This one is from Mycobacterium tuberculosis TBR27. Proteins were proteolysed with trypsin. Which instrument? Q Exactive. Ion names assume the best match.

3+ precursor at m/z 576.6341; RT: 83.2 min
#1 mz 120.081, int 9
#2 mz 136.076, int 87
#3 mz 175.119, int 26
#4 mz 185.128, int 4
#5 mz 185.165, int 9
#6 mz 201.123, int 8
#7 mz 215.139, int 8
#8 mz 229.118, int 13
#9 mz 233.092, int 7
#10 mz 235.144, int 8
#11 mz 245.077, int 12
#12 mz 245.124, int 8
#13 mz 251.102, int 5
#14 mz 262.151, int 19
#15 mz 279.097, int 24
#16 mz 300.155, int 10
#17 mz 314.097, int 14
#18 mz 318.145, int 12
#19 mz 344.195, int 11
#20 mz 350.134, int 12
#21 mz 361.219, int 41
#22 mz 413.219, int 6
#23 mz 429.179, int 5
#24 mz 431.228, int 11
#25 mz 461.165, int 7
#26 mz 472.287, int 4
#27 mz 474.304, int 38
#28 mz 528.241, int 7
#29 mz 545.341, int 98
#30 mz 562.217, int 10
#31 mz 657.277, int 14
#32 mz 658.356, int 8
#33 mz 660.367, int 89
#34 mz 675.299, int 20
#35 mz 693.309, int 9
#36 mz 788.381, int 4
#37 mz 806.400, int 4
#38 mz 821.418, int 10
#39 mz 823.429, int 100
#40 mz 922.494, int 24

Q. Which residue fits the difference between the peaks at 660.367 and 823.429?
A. Delta = 163.062; match: tyrosine (Y) (residue mass 163.063).

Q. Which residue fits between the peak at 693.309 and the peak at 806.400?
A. The two peaks differ by 113.091; this matches leucine or isoleucine (L/I), residue mass 113.084.

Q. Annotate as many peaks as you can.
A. y1 175.119, y2 262.151, y3 361.219, y4 474.304, y5 545.341, y6 660.367, y7 823.429, y8 922.494, b2 229.118, b6 693.309, b7 806.400, y2-NH3 245.124, y3-NH3 344.195, b6-H2O 675.299, b7-H2O 788.381, a2 201.123, AL internal 185.128, TL internal 215.139, DE internal 245.077, YD-CO internal 251.102, YD internal 279.097, DAL internal 300.155, YDA internal 350.134, imm(F) 120.081, imm(Y) 136.076

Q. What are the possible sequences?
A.
1) IDESFTLVYDALVSR, probability 99%

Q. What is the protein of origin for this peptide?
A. Polyketide synthase Pks13 (pks13, I6X8D2), residues 1157 to 1171.

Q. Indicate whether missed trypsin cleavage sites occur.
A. None.